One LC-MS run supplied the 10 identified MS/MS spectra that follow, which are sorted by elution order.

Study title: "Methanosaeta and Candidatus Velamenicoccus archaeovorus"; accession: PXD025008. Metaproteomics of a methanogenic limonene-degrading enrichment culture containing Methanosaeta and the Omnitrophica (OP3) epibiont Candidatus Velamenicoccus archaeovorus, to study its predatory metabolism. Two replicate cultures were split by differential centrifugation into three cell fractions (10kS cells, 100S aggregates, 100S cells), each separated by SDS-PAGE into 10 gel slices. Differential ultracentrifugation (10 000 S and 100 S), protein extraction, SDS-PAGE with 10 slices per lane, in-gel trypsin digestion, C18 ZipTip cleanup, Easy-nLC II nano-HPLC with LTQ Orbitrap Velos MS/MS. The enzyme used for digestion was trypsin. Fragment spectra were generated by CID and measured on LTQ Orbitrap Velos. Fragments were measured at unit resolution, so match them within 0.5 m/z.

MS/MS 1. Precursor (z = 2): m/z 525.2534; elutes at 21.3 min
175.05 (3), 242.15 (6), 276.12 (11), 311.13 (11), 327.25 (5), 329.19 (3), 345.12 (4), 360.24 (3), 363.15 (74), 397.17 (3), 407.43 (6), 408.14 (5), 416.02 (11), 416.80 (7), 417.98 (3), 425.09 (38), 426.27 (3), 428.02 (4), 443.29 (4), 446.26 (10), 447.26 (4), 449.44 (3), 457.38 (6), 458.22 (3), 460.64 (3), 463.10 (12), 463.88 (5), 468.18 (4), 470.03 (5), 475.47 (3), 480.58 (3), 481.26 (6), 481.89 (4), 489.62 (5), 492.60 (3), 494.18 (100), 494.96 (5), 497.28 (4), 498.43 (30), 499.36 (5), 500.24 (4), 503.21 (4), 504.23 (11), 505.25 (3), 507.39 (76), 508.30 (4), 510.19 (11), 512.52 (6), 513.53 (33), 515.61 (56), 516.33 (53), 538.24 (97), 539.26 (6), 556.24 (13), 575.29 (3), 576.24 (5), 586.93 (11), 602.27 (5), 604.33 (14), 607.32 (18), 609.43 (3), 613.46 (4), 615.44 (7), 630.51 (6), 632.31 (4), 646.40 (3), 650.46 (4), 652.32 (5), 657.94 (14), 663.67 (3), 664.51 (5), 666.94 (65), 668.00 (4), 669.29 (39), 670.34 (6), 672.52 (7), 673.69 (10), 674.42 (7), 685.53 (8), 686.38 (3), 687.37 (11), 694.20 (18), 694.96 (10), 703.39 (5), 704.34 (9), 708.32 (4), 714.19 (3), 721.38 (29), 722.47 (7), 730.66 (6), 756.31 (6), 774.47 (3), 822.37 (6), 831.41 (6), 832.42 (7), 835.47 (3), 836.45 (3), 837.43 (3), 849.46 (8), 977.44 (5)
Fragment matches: 175.05 y1, 276.12 y2, 311.13 b3-H2O, 329.19 b3, 345.12 y3-H2O, 363.15 y3, 425.09 y7++ or b4-H2O, 494.18 y4, 516.33 prec-H2O++, 538.24 b5-H2O, 556.24 b5, 607.32 y5, 669.29 b6-H2O, 687.37 b6, 703.39 y6-H2O, 704.34 y6-NH3, 721.38 y6, 722.47 y6 iso1, 756.31 b7-H2O, 831.41 y7-H2O, 832.42 y7-NH3, 849.46 y7
Sequence: EAQNLMSTR (almost certain)

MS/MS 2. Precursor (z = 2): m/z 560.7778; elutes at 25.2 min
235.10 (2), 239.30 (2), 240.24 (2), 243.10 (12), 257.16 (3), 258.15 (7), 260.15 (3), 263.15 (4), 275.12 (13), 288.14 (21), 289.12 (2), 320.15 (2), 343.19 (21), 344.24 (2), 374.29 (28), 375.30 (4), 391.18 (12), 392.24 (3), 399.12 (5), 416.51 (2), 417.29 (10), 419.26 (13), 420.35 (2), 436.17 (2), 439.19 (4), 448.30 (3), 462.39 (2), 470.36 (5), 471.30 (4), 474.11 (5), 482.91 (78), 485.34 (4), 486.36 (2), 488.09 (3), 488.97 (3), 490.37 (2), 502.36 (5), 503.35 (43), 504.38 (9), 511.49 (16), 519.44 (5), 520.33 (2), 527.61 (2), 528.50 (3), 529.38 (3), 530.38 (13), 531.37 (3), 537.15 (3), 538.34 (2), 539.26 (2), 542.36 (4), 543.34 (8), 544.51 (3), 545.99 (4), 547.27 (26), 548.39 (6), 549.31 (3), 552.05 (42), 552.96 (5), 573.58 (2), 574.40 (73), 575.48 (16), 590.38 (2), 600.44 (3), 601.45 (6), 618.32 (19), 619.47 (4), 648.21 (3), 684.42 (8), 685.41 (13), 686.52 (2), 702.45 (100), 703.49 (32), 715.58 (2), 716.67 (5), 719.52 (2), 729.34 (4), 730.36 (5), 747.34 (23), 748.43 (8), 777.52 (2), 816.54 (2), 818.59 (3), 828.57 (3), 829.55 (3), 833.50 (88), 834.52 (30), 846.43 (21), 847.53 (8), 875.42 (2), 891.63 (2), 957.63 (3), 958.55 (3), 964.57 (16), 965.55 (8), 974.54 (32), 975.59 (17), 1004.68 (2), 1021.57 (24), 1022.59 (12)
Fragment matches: 260.15 a3, 275.12 y2, 288.14 b3, 374.29 y3, 375.30 y3 iso1, 391.18 a4, 417.29 y7++, 419.26 b4, 420.35 b4 iso1, 482.91 y8++, 485.34 y4-H2O, 503.35 y4, 504.38 y4 iso1, 511.49 y9++, 547.27 b5, 548.39 b5 iso1, 552.05 prec-H2O++, 574.40 y5, 575.48 y5 iso1, 618.32 b6, 619.47 b6 iso1, 684.42 y6-H2O, 685.41 y6-NH3, 686.52 y6-NH3 iso1, 702.45 y6, 703.49 y6 iso1, 729.34 b7-H2O, 730.36 b7-NH3, 747.34 b7, 748.43 b7 iso1, 833.50 y7, 834.52 y7 iso1, 846.43 b8, 847.53 b8 iso1, 964.57 y8, 965.55 y8 iso1, 974.54 b9, 975.59 b9 iso1, 1021.57 y9, 1022.59 y9 iso1
Sequence: VGMMQAEVQK (almost certain)

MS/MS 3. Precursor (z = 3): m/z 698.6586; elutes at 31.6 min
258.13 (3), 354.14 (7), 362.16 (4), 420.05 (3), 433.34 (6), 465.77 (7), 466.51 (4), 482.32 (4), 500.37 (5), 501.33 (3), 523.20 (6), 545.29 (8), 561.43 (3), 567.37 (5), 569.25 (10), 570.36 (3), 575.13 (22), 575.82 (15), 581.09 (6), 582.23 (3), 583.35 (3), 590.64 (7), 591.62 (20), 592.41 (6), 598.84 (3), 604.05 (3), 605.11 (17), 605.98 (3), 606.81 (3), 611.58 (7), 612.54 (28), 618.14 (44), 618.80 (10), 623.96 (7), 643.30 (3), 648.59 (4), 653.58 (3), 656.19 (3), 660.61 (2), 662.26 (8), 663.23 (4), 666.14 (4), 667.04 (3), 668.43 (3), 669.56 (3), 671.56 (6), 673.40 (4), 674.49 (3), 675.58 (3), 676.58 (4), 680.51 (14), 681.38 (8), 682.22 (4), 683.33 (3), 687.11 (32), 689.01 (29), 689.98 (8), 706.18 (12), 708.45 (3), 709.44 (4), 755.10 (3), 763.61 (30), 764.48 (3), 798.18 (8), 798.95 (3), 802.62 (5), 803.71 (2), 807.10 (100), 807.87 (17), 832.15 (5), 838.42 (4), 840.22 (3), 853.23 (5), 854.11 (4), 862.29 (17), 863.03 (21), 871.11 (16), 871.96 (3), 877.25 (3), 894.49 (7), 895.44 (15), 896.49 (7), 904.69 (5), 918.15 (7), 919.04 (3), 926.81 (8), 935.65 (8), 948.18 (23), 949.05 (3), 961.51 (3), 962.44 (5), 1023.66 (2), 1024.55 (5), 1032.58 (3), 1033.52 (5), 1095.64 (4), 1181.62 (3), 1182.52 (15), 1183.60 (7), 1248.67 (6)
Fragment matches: 354.14 b3, 482.32 b4, 545.29 y4, 569.25 b5, 570.36 b5 iso1, 605.11 y9++, 618.14 y15-H2O+++, 673.40 y5, 706.18 y11++, 763.61 y12++, 798.18 y13-H2O++ or y13-NH3++, 807.10 y13++, 871.11 y14++
Sequence: (pyro)-QIEQSDSDYDKEKLQER (almost certain)

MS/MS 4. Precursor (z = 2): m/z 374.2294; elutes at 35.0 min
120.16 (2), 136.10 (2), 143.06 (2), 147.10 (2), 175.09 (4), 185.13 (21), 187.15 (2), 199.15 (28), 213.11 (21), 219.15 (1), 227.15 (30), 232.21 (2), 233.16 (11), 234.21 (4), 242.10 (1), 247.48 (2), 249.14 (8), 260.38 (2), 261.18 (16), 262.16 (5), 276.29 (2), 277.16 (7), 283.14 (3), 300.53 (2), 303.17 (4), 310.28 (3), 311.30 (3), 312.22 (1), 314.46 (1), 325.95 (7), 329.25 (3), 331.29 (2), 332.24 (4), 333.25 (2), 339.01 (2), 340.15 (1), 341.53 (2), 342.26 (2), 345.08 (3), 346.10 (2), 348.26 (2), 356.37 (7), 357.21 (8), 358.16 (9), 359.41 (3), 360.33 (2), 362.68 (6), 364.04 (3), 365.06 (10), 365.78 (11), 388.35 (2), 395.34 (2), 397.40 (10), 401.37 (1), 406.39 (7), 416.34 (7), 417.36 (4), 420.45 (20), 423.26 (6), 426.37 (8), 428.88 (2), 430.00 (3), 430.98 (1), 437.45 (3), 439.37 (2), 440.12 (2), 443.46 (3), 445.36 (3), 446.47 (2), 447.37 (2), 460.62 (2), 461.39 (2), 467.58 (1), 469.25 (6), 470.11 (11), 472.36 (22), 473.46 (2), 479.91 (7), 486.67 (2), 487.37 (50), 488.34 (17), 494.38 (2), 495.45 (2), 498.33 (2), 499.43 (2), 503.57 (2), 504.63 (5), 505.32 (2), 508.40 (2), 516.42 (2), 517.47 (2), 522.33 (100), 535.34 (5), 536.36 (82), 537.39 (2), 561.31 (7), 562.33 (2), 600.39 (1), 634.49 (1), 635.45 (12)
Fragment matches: 175.09 y1, 233.16 a2, 261.18 b2, 303.17 y3, 332.24 b3, 416.34 y4, 445.36 b4, 487.37 y5, 488.34 y5 iso1, 498.33 b5-H2O
Sequence: FLALAGR (highly likely)

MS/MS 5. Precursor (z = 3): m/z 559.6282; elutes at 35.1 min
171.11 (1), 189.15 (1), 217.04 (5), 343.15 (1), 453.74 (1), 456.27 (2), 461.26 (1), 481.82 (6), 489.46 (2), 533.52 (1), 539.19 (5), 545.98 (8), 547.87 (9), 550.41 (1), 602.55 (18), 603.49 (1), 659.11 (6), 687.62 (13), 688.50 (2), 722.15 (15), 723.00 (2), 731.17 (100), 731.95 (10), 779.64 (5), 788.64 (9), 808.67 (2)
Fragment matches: 217.04 b2, 456.27 b5-H2O, 545.98 y10++, 602.55 y11++, 659.11 y12++, 687.62 y13++, 722.15 y14-H2O++, 731.17 y14++, 779.64 y15-H2O++, 788.64 y15++
Sequence: TDSGLIIASDKDNSLK (almost certain)

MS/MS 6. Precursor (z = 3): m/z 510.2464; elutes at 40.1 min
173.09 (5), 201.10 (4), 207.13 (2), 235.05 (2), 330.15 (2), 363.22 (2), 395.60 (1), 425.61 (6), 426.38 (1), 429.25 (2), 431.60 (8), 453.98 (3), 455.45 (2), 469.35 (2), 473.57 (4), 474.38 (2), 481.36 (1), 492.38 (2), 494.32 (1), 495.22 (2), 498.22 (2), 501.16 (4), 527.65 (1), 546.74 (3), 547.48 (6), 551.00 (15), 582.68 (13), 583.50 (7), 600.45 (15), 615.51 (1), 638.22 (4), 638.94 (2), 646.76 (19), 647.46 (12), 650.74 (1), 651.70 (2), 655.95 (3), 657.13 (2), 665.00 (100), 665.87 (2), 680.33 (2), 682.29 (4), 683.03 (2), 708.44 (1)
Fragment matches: 173.09 a2, 201.10 b2, 469.35 y8++, 551.00 y9++, 600.45 y10++, 655.95 y11-H2O++, 665.00 y11++
Sequence: SIEVYFGGDEKER (highly likely)

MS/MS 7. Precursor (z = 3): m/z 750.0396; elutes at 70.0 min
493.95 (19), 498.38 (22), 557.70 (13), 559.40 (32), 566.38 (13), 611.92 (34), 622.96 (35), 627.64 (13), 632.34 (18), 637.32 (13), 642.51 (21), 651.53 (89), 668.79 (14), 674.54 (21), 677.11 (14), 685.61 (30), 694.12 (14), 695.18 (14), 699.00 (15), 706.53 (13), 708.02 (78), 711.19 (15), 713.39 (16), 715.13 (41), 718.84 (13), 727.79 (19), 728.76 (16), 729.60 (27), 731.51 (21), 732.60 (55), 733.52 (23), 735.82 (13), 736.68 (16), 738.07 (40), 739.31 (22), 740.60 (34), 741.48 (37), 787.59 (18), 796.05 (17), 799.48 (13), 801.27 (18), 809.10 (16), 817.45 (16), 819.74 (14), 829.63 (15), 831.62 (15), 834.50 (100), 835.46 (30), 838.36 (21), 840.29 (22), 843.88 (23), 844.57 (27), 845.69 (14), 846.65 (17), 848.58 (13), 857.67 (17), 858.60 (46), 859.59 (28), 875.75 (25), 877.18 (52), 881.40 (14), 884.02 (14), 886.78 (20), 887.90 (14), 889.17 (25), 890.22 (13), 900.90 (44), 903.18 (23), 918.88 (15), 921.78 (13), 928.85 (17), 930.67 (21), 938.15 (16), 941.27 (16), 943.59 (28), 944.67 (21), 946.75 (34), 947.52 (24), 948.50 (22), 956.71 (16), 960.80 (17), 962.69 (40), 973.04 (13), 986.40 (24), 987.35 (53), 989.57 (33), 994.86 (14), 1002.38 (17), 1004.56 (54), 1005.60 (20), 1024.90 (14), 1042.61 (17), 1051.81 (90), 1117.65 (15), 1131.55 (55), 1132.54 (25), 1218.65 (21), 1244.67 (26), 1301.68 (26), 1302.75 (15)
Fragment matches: 559.40 y10++, 566.38 b10++, 622.96 b11++, 632.34 y5, 651.53 b12++, 708.02 b13++, 809.10 b15++, 834.50 y7, 835.46 y7 iso1, 930.67 b17++, 987.35 b18++, 1004.56 y9, 1005.60 y9 iso1, 1051.81 b19++, 1117.65 y10, 1131.55 b10, 1132.54 b10 iso1, 1244.67 b11, 1301.68 b12, 1302.75 b12 iso1
Sequence: AFFLLSHADEIGLSDDQLEK (almost certain)

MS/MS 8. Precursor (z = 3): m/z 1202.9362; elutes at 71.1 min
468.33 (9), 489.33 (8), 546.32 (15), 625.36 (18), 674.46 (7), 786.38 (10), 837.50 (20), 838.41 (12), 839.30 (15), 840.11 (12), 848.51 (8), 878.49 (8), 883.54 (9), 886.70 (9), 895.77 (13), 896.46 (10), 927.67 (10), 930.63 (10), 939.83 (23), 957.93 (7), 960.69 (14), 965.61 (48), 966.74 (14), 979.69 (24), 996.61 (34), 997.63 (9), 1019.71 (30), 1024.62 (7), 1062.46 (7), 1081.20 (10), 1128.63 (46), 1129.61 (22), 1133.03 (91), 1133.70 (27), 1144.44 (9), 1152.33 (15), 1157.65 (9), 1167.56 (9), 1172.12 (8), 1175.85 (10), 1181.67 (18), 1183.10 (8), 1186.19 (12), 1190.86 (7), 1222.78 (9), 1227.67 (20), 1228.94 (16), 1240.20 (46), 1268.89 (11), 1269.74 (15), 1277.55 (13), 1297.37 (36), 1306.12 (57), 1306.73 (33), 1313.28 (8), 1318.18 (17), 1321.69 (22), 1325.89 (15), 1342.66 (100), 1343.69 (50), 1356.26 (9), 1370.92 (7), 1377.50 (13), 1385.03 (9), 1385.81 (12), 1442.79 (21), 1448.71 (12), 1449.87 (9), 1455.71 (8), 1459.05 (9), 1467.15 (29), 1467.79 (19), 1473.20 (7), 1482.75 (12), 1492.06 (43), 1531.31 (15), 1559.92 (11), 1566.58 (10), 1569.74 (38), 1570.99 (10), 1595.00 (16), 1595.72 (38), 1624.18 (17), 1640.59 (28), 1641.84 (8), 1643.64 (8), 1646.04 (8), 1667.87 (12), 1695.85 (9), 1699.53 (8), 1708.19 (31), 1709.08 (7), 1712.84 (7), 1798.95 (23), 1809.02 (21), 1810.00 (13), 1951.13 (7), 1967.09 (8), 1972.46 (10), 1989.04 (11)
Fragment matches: 489.33 y5, 546.32 y6, 625.36 b7, 674.46 y7, 837.50 y8, 838.41 y8 iso1, 848.51 b18++, 965.61 y9, 966.74 y9 iso1, 996.61 b11, 997.63 b11 iso1, 1019.71 b22++, 1128.63 y10, 1129.61 y10 iso1, 1133.03 b24++, 1172.12 y22++, 1181.67 b25-H2O++, 1190.86 b25++, 1227.67 y11, 1240.20 b26++, 1277.55 y24++, 1297.37 y25-H2O++, 1306.12 y25++, 1321.69 b27++, 1342.66 y12, 1343.69 y12 iso1, 1385.81 b28++, 1448.71 b16-H2O, 1449.87 b16-H2O iso1, 1455.71 y13, 1492.06 y29++, 1531.31 b30++, 1559.92 b31++, 1569.74 y14, 1595.00 b17, 1595.72 b32++, 1624.18 b33++, 1640.59 y32++, 1695.85 b18, 1708.19 b35-H2O++, 1798.95 y17, 1809.02 b19, 1810.00 b19 iso1, 1967.09 b21
Sequence: QGAAALITGNVGPNAMQTLSAANIDVYQYQGAGSVR (almost certain)

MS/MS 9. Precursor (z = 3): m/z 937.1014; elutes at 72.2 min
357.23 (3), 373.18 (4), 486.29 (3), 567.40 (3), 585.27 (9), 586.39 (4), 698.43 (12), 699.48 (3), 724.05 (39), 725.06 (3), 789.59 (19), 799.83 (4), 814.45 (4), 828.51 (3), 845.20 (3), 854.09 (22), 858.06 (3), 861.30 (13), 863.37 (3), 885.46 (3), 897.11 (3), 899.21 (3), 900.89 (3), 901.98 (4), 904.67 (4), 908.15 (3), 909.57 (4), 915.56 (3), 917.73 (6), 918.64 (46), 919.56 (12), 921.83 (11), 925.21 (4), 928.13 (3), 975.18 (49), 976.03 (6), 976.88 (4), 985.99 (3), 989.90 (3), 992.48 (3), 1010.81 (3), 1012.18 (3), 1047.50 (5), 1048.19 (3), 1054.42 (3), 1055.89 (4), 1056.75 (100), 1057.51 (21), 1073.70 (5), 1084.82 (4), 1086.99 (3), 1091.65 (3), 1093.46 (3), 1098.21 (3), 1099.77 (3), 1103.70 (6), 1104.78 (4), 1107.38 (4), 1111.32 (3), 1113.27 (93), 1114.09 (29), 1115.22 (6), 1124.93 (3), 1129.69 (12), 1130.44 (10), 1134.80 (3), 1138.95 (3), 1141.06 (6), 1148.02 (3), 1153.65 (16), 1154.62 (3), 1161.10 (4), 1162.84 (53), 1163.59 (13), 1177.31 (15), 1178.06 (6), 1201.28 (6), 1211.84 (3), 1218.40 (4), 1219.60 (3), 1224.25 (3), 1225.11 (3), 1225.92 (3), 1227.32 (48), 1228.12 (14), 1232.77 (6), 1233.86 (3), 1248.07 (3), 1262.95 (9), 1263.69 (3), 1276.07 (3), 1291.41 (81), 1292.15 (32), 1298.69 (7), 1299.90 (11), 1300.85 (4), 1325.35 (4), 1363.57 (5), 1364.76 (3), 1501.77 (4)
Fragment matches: 357.23 b4, 486.29 b5, 585.27 b6, 586.39 b6 iso1, 698.43 b7, 699.48 b7 iso1, 724.05 y13++, 789.59 y14++, 854.09 y15++, 861.30 b8 or y23+++, 918.64 y16++, 975.18 y17++, 1056.75 y18++, 1091.65 y10, 1103.70 b10, 1104.78 b10 iso1, 1113.27 y19++, 1153.65 y20-H2O++, 1161.10 b20++, 1162.84 y20++, 1225.11 b21++, 1227.32 y21++, 1262.95 y22++, 1291.41 y23++, 1363.57 b12, 1364.76 b12 iso1
Sequence: DIGAEVIYLEEMPEEERGEMKAEAA (almost certain)

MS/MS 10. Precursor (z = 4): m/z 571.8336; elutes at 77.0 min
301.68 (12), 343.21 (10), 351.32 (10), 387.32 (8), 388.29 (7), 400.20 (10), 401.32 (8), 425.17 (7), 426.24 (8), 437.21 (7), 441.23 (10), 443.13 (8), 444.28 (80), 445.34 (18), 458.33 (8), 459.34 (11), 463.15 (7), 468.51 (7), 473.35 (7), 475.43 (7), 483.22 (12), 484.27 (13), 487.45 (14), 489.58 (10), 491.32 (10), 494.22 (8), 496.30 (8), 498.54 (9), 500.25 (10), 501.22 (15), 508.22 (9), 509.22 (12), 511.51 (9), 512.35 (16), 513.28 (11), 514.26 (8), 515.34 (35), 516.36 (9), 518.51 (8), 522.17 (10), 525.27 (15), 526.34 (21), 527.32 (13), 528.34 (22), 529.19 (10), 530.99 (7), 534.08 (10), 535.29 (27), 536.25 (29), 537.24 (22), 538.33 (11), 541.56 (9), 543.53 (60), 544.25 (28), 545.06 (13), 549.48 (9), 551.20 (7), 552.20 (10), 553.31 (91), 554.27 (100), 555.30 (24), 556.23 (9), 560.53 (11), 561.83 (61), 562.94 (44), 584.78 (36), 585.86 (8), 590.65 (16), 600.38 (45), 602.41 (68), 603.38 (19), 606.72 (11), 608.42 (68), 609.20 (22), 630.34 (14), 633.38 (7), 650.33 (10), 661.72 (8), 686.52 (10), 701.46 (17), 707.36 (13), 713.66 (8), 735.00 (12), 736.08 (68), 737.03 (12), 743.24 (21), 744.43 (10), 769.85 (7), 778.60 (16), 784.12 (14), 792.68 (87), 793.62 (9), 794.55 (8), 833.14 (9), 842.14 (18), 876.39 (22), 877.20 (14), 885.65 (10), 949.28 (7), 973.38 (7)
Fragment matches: 387.32 y3, 444.28 y4, 445.34 y4 iso1, 487.45 b9++, 515.34 y5, 516.36 y5 iso1, 543.53 y11++, 602.41 y6, 603.38 y6 iso1, 701.46 y7, 707.36 b13++, 736.08 b14++, 792.68 b15++, 842.14 b16++, 885.65 b17++, 973.38 b9
Sequence: ITSDKTVIDLIVDGLVSAGIVR (almost certain)